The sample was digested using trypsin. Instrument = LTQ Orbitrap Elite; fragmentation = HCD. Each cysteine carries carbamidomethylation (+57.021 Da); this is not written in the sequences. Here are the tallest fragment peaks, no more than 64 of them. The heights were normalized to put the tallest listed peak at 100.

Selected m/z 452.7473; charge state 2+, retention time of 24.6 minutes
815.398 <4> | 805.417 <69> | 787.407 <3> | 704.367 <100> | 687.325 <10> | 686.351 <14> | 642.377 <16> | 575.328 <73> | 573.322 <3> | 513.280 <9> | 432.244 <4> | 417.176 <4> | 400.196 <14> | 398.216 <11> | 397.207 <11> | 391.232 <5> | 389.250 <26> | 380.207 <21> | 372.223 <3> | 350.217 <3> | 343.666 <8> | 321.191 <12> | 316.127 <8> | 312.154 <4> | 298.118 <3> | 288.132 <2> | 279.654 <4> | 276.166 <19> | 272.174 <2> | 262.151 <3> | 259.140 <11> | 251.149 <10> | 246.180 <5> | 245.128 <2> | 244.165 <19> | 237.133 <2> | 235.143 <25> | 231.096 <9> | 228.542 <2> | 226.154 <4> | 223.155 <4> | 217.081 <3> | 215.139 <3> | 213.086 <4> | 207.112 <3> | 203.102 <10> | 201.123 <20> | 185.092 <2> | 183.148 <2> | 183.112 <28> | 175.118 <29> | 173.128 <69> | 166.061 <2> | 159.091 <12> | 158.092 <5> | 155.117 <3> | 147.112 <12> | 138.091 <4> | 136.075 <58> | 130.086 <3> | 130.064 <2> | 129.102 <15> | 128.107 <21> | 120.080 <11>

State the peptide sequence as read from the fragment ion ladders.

Precursor record: m/z 452.7473 | charge 2+ | neutral mass 903.480 Da.

y series, C-terminal end first, starting from the mass of water plus a proton (19.018):
y1 175.118: +156.100 = R
y2 276.166: +101.048 = T
y3 389.250: +113.084 = L/I
y4 575.328: +186.078 = W
y5 704.367: +129.039 = E
y6 805.417: +101.050 = T
Subtract the last y ion from the whole peptide (MH+): 99.07 = V

It matches VTEWITR, which is 903.481 Da by calculation. The mass differences alone cannot distinguish L from I.

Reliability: very strong, 99%
Annotated peaks:
mz,ion
175.118,y1
276.166,y2
389.250,y3
575.328,y4
704.367,y5
805.417,y6
201.123,b2
158.092,y1-NH3
259.140,y2-NH3
372.223,y3-NH3
279.654,y4-NH3(2+)
787.407,y6-H2O
183.112,b2-H2O
312.154,b3-H2O
173.128,a2
203.102,TE-CO internal
213.086,TE-H2O internal
215.139,IT internal
231.096,TE internal
288.132,EW-CO internal
298.118,EW-H2O internal
316.127,EW internal
417.176,TEW internal
159.091,imm(W)